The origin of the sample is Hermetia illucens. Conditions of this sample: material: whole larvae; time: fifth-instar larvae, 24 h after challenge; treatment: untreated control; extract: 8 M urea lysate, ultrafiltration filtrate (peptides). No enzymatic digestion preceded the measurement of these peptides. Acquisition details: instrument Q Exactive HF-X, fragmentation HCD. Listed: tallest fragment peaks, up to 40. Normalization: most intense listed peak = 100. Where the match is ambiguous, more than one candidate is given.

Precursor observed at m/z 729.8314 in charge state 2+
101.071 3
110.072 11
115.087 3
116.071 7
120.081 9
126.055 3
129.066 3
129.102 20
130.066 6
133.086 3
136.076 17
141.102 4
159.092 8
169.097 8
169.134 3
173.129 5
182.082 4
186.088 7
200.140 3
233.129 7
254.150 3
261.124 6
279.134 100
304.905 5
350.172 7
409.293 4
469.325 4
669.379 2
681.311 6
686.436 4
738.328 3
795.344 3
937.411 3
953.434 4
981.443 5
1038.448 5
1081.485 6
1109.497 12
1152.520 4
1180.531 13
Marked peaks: {"182.082": "y1", "279.134": "y2", "350.172": "y3", "681.311": "b7", "738.328": "b8", "795.344": "b9", "981.443": "b10", "1038.448": "b11", "1109.497": "b12", "1180.531": "b13", "261.124": "y2-H2O", "129.102": "a2", "953.434": "a10", "101.071": "internal-GA-CO", "129.066": "internal-GA", "141.102": "internal-AP-CO", "169.097": "internal-AP", "110.072": "H immonium", "136.076": "Y immonium", "159.092": "W immonium"}
Sequences that fit:
1. VGSWGGHGGWGAAPY, probability 99%
Elemental formula: C68H87N19O18 | Error: +0.4 ppm | From protein: Uncharacterized protein (HERILL_LOCUS12826, A0A7R8V096) | Species: Hermetia illucens | Observed mass: 1457.648 Da | Order not shown by the fragments: V1-H7